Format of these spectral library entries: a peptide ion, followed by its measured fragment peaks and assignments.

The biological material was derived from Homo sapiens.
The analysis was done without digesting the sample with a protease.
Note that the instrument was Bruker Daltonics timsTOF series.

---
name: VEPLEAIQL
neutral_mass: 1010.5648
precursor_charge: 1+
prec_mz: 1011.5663
m_z: [260.153, 340.184, 369.209, 373.243, 392.177, 411.222, 426.250, 429.205, 439.245, 442.226, 444.276, 449.104, 450.236, 452.210, 469.130, 469.230, 471.162, 481.094, 496.310, 500.118, 510.279, 515.118, 522.261, 523.253, 524.301, 533.235, 537.127, 540.275, 550.282, 568.292, 572.220, 592.204, 593.302, 595.385, 605.257, 611.327, 621.316, 623.367, 628.328, 635.326, 639.329, 648.319, 649.269, 652.358, 654.344, 655.393, 680.412, 682.342, 724.416, 740.402, 749.131, 751.427, 752.415, 756.190, 766.429, 781.427, 783.458, 792.277, 852.484, 880.477, 932.302, 975.533, 993.560, 994.545]
RelativeIntensity: [5.29, 26.44, 3.82, 4.82, 3.88, 58.64, 5.52, 8.53, 6.46, 9.09, 3.45, 4.37, 3.42, 5.52, 5.30, 3.72, 5.11, 4.17, 13.34, 3.74, 13.54, 3.50, 3.79, 5.44, 52.69, 3.82, 4.99, 16.00, 11.19, 21.44, 4.89, 6.57, 7.60, 5.47, 4.79, 7.44, 7.04, 20.95, 3.94, 7.76, 100.00, 3.78, 5.89, 34.13, 3.66, 13.22, 3.40, 4.30, 23.95, 3.65, 3.38, 5.62, 77.34, 3.45, 7.57, 18.46, 88.23, 7.23, 7.99, 55.86, 3.92, 5.65, 3.78, 12.13]
label: ["y2+", "int(EPL)", null, "y3+", null, "int(PLEA)", null, null, "b4+", "int(EAIQ)", "y4+", null, null, null, null, "int(EPLE)", null, null, null, null, null, null, null, null, "int(PLEAI)", null, null, null, "b5-H2O+", "b5+", null, null, null, null, null, "a6+", "b6-H2O+", null, null, null, "b6+", null, null, "int(PLEAIQ)", null, null, null, null, "a7+", null, null, null, "b7+", null, "y7-NH3+", null, "y7+", null, "a8+", "b8+", null, null, "precursor-H2O+", "precursor-NH3+"]
Confidence: 99%

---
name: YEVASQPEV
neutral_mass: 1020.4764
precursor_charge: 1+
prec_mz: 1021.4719
m_z: [304.167, 309.099, 341.132, 344.172, 358.164, 392.169, 416.139, 445.229, 454.252, 460.168, 463.215, 471.226, 476.218, 486.010, 490.188, 497.233, 508.202, 520.230, 526.236, 534.196, 547.262, 550.245, 553.273, 560.228, 562.234, 567.273, 579.239, 589.257, 599.303, 602.294, 607.236, 608.260, 612.292, 630.333, 644.270, 660.290, 666.315, 671.273, 674.325, 678.300, 704.322, 712.330, 725.237, 729.304, 743.311, 744.413, 757.357, 777.358, 804.419, 812.355, 853.426, 891.355, 904.392, 906.399, 929.296, 942.445, 943.416, 964.429, 978.453, 1003.420, 1004.477, 1005.424, 1023.328, 1023.465]
RelativeIntensity: [11.52, 11.32, 15.54, 26.44, 13.99, 17.71, 14.32, 24.60, 16.52, 10.73, 30.10, 22.30, 28.05, 11.19, 22.90, 16.63, 12.92, 14.51, 11.72, 17.46, 12.07, 27.59, 12.68, 17.40, 16.48, 36.08, 66.94, 42.14, 18.19, 11.61, 29.64, 12.38, 11.83, 17.35, 15.69, 100.00, 11.00, 18.01, 17.80, 70.56, 19.84, 14.75, 12.65, 15.73, 21.56, 16.14, 13.20, 12.70, 15.86, 12.22, 17.81, 11.94, 19.69, 11.51, 13.42, 20.08, 12.26, 11.86, 12.67, 28.96, 33.74, 44.19, 12.95, 39.55]
label: [null, null, null, "y3+", null, "b3+", null, null, null, null, "b4+", null, null, null, null, null, null, null, null, null, null, "b5+", null, null, null, null, null, null, null, null, null, null, "y6-H2O+", null, null, "b6-H2O+", null, null, null, "b6+", null, "y7-NH3+", null, null, null, null, "b7-H2O+", null, null, null, null, null, "b8+", null, null, null, null, null, null, null, "precursor-NH3+", null, null, null]
Confidence: 99%

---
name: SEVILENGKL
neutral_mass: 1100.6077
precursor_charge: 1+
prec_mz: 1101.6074
m_z: [283.134, 316.141, 357.153, 393.179, 401.236, 427.295, 429.233, 431.259, 436.140, 440.191, 443.241, 455.135, 479.257, 487.093, 494.209, 497.142, 510.211, 524.236, 527.275, 542.291, 554.113, 558.277, 560.295, 569.266, 585.268, 586.243, 587.301, 601.161, 609.315, 645.267, 653.345, 656.202, 656.277, 656.363, 661.232, 671.356, 673.383, 675.392, 687.344, 695.326, 735.223, 768.371, 770.266, 777.389, 783.309, 785.412, 788.266, 802.328, 821.358, 832.265, 842.421, 885.539, 888.393, 953.478, 970.508, 1011.505, 1022.510, 1039.364, 1047.468, 1083.595, 1084.575, 1084.966, 1103.403, 1105.012]
RelativeIntensity: [8.90, 10.00, 13.87, 10.97, 15.70, 11.85, 20.21, 17.52, 11.91, 12.19, 26.68, 19.07, 9.11, 9.28, 9.07, 11.11, 12.08, 14.50, 22.51, 100.00, 13.32, 15.88, 32.98, 22.13, 11.97, 20.23, 12.13, 16.77, 9.88, 9.91, 25.00, 27.29, 15.64, 10.80, 17.90, 24.56, 35.06, 14.12, 22.24, 20.87, 11.27, 25.56, 29.13, 9.16, 17.97, 16.75, 9.99, 15.70, 11.78, 15.94, 37.23, 10.44, 9.52, 24.00, 46.12, 12.25, 10.48, 10.06, 11.44, 29.42, 67.33, 9.07, 12.77, 10.53]
label: [null, "b3+", null, null, "a4+", null, "b4+", "y4+", null, null, null, null, null, null, null, null, null, null, null, "y5-H2O+", null, null, "y5+", null, null, null, null, null, null, null, "b6-H2O+", null, null, "y6-NH3+", null, "b6+", "y6+", null, null, null, null, "b7-NH3+", null, null, null, "b7+", null, null, null, null, "b8+", "y8+", null, "b9-NH3+", "b9+", null, null, null, null, "precursor-H2O+", "precursor-NH3+", null, null, null]
Confidence: 99%

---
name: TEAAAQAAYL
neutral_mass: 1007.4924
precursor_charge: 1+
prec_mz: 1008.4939
m_z: [302.129, 329.146, 342.174, 355.140, 373.167, 396.184, 397.185, 399.207, 413.203, 416.203, 426.199, 430.188, 444.201, 453.209, 456.254, 458.211, 460.211, 461.230, 462.241, 466.214, 471.219, 484.218, 497.230, 501.223, 505.235, 515.240, 524.250, 528.247, 544.277, 547.285, 552.251, 554.254, 556.238, 565.296, 568.264, 572.261, 576.276, 583.313, 586.285, 588.280, 593.286, 598.281, 603.295, 607.271, 615.302, 625.290, 627.299, 631.291, 636.324, 643.300, 660.292, 668.345, 671.296, 678.302, 686.345, 696.328, 697.314, 714.339, 757.375, 788.341, 806.363, 849.406, 859.390, 877.401]
RelativeIntensity: [14.29, 5.86, 17.77, 6.68, 21.95, 6.44, 8.81, 22.90, 24.73, 9.78, 8.11, 5.98, 28.00, 7.51, 7.93, 22.57, 7.19, 15.06, 6.04, 7.18, 7.18, 18.60, 13.24, 7.37, 6.54, 18.23, 6.43, 7.32, 7.40, 6.29, 6.74, 22.81, 8.06, 20.24, 8.66, 43.14, 9.73, 6.20, 10.46, 6.12, 5.99, 22.18, 7.22, 12.73, 6.23, 46.46, 26.68, 7.37, 9.38, 100.00, 6.06, 8.18, 7.48, 13.24, 9.53, 41.46, 9.86, 48.12, 5.86, 7.64, 13.92, 12.13, 23.52, 26.81]
label: ["b3+", null, "int(AAAQ)", null, "b4+", null, null, null, null, "a5+", "b5-H2O+", null, "b5+", null, null, null, null, null, null, null, null, null, null, null, null, null, null, null, null, null, null, "b6-H2O+", null, "y5+", null, "b6+", null, null, null, null, null, null, null, null, "a7+", "b7-H2O+", null, null, "y6+", "b7+", null, null, null, null, "a8+", "b8-H2O+", "b8-NH3+", "b8+", null, null, null, "a9+", "b9-H2O+", "b9+"]
Confidence: 99%

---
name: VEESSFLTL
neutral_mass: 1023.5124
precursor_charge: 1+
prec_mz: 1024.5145
m_z: [321.139, 328.122, 346.227, 362.202, 379.131, 385.164, 392.209, 405.164, 409.165, 414.195, 415.153, 434.160, 435.214, 445.201, 451.177, 475.286, 477.247, 487.213, 496.200, 500.248, 504.242, 513.248, 515.215, 530.287, 532.220, 534.283, 536.280, 544.199, 546.244, 551.241, 552.226, 562.204, 564.249, 574.243, 580.219, 588.267, 592.272, 600.282, 616.294, 618.300, 633.277, 642.174, 643.255, 647.306, 651.303, 661.279, 663.328, 665.316, 667.354, 675.296, 679.290, 693.302, 701.352, 729.333, 746.367, 756.346, 758.335, 764.378, 774.349, 792.372, 857.399, 875.405, 893.420, 1006.494]
RelativeIntensity: [8.76, 12.89, 9.06, 8.37, 11.88, 8.94, 16.78, 11.93, 8.33, 9.06, 17.49, 10.30, 16.58, 10.19, 14.12, 10.71, 9.12, 14.17, 12.48, 10.02, 10.21, 16.14, 21.03, 13.05, 42.94, 18.88, 13.33, 18.23, 29.35, 14.58, 9.38, 19.29, 16.33, 11.78, 40.01, 13.16, 13.50, 18.30, 8.58, 15.03, 29.37, 8.54, 8.90, 28.39, 12.32, 95.95, 25.02, 11.90, 11.92, 35.60, 100.00, 21.62, 32.71, 13.68, 30.59, 13.99, 8.61, 26.00, 20.76, 65.09, 23.57, 39.48, 24.46, 44.75]
label: [null, null, "y3+", "int(FLT)", null, null, null, null, null, null, null, null, "int(SSFL)", null, "int(ESSF)", "y4-H2O+", null, null, null, null, null, null, null, null, "b5+", null, null, null, null, null, null, null, null, null, null, null, null, null, null, null, null, null, null, null, "a6+", "b6-H2O+", null, null, "y6+", null, "b6+", null, null, null, null, null, null, "a7+", "b7-H2O+", "b7+", null, "b8-H2O+", "b8+", "precursor-H2O+"]
Confidence: 99%